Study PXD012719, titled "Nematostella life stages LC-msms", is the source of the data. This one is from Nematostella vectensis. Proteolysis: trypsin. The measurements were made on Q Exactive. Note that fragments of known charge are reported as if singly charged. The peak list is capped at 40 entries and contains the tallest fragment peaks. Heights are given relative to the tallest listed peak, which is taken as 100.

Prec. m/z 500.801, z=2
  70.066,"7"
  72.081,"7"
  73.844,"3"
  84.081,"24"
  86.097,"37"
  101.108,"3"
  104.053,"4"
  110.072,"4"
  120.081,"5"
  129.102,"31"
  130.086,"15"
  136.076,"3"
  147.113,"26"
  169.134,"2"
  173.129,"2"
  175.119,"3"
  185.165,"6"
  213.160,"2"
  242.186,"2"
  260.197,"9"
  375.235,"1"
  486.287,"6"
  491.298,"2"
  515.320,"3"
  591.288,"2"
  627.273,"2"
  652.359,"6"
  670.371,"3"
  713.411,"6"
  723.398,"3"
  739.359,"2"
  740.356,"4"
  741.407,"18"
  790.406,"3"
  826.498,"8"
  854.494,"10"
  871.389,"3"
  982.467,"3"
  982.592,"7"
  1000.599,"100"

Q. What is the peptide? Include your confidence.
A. RMVVPSALK
Assignment confidence: very strong, 99%
Other candidates: -

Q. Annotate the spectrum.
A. 70.066 is Imm-P, 72.081 is Imm-V, 84.081 is Imm-K-NH3, 86.097 is Imm-L/I, 101.108 is Imm-K, 104.053 is Imm-M, 129.102 is y1-H2O, 130.086 is y1-NH3, 147.113 is y1, 242.186 is y2-H2O, 260.197 is y2, 486.287 is b4, 515.320 is y5, 652.359 is b6-H2O, 670.371 is b6, 713.411 is a7, 723.398 is b7-H2O, 741.407 is b7, 826.498 is a8, 854.494 is b8, 1000.599 is precursor

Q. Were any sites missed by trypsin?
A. n = 1; after R1.

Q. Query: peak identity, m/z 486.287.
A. Peak m/z 486.287 -> b4: the first 4 residues (RMVV), charge 1+.